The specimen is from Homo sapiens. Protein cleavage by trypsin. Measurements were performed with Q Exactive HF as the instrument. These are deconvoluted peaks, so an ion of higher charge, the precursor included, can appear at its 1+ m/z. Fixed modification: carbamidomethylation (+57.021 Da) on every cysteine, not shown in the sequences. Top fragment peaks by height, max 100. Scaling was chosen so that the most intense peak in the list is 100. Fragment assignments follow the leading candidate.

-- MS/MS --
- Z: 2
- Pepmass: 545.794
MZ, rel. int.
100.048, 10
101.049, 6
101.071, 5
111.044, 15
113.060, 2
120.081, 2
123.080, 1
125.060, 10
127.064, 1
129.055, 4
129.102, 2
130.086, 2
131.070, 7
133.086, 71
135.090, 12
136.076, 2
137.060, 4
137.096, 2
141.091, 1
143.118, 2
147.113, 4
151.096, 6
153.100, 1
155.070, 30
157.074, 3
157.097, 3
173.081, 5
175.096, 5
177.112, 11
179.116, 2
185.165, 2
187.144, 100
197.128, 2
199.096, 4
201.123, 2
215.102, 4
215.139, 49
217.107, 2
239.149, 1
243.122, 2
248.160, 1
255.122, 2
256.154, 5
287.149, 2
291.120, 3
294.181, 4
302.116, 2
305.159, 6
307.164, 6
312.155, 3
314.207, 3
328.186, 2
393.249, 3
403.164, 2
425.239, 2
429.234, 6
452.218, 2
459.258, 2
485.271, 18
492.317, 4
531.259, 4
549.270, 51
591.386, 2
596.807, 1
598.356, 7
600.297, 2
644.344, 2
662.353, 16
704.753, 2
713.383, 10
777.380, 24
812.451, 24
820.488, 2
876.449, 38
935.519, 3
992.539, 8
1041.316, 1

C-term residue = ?
Lysine, written K.

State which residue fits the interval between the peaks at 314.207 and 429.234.
The step is 115.027; aspartate (D) has residue mass 115.027 and matches it.

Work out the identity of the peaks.
m/z 147.113: y1 +K
m/z 248.160: y2 +T
m/z 452.218: y4 +GM[Oxidation]
m/z 549.270: y5 +P
m/z 662.353: y6 +L
m/z 777.380: y7 +D
m/z 876.449: y8 +V
m/z 215.139: b2 +TL
m/z 314.207: b3 +V
m/z 429.234: b4 +D
m/z 129.102: y1-H2O
m/z 130.086: y1-NH3
m/z 485.271: y5-CH4SO
m/z 531.259: y5-H2O
m/z 598.356: y6-CH4SO
m/z 644.344: y6-H2O
m/z 713.383: y7-CH4SO
m/z 812.451: y8-CH4SO
m/z 197.128: b2-H2O
m/z 187.144: a2
m/z 215.102: internal-VD
m/z 302.116: internal-PGM[Oxidation]
m/z 328.186: internal-LVD
m/z 403.164: internal-PGM[Oxidation]T
m/z 425.239: internal-VDLP

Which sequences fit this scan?
TLVDLPGM[Oxidation]TK
How sure: 0.98

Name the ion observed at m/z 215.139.
The signal at m/z 215.139 corresponds to b2, namely the first 2 residues (TL), charge 1+.

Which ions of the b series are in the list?
b2, b3 and b4.